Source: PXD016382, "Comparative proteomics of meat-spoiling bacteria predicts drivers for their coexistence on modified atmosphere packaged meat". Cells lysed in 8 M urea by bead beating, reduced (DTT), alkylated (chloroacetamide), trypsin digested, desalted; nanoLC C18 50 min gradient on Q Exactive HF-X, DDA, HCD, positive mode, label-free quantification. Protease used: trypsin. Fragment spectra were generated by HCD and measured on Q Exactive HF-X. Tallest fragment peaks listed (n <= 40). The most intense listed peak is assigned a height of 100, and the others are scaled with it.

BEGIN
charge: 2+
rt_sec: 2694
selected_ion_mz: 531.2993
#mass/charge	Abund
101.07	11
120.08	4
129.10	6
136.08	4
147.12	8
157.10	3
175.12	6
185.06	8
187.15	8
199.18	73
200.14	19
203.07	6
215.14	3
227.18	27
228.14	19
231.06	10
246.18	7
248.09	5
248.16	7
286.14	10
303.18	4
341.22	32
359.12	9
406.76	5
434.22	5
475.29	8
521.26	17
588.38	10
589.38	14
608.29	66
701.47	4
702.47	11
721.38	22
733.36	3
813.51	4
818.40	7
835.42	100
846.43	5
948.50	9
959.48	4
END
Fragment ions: y1 175.12; a2 199.18; int. IN-CO 200.14; b2 227.18; int. IN 228.14; y3 303.18; b3 341.22; y4 434.22; y5 521.26; y6 608.29; y7 721.38; y8-NH3 818.40; y8 835.42; y9 948.50
Sequence: IINISSMAGR 0.99
Elemental formula: C44H80N14O14S
Monoisotopic mass: 1060.5699 Da
Share of listed intensity explained: 70%
Bonds covered: 8 of 9
Neutral mass: 1060.584 Da